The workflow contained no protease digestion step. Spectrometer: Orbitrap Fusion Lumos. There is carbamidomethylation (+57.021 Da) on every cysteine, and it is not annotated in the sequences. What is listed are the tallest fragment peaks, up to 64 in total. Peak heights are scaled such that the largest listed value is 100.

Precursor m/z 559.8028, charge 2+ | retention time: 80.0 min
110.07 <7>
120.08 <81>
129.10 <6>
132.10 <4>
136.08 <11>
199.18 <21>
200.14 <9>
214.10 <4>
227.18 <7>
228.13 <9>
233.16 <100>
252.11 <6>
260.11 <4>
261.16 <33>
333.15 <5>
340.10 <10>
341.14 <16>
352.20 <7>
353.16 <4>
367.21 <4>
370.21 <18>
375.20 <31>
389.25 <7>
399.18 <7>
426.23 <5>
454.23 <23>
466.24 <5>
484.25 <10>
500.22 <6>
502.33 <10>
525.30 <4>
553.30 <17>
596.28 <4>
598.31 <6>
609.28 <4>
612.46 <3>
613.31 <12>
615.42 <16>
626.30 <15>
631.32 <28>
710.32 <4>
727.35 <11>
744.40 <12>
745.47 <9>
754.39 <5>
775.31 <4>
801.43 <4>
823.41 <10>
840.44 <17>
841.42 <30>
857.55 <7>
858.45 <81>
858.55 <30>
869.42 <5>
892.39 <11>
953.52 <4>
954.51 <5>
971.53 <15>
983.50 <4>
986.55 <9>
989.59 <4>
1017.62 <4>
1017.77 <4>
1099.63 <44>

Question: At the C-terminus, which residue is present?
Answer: That is leucine or isoleucine (L/I).

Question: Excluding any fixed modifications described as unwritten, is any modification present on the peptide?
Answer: None to report.

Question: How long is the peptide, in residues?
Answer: Number of residues: 9.

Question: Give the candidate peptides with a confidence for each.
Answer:
1. FLNLFNHTL | very strong, 99%

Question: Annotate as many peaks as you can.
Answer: 132.10 y1, 370.21 y3, 484.25 y4, 631.32 y5, 744.40 y6, 858.45 y7, 971.53 y8, 261.16 b2, 375.20 b3, 352.20 y3-H2O, 466.24 y4-H2O, 613.31 y5-H2O, 840.44 y7-H2O, 841.42 y7-NH3, 953.52 y8-H2O, 954.51 y8-NH3, 869.42 b7-NH3, 233.16 a2, 200.14 internal LN-CO, 228.13 internal LN, 252.11 internal NH, 353.16 internal NHT, 399.18 internal FNH, 500.22 internal FNHT, 110.07 H immonium, 120.08 F immonium

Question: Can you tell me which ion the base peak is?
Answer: The ion at m/z 233.16 is a2, corresponding to the first 2 residues (FL), charge 1+, minus CO.

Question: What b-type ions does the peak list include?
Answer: b2 and b3.

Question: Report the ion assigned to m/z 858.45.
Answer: Peak m/z 858.45 -> y7: the last 7 residues (NLFNHTL), charge 1+.

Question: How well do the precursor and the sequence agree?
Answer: The calculated m/z equals 559.8033; accordingly, the error equals -0.9 ppm.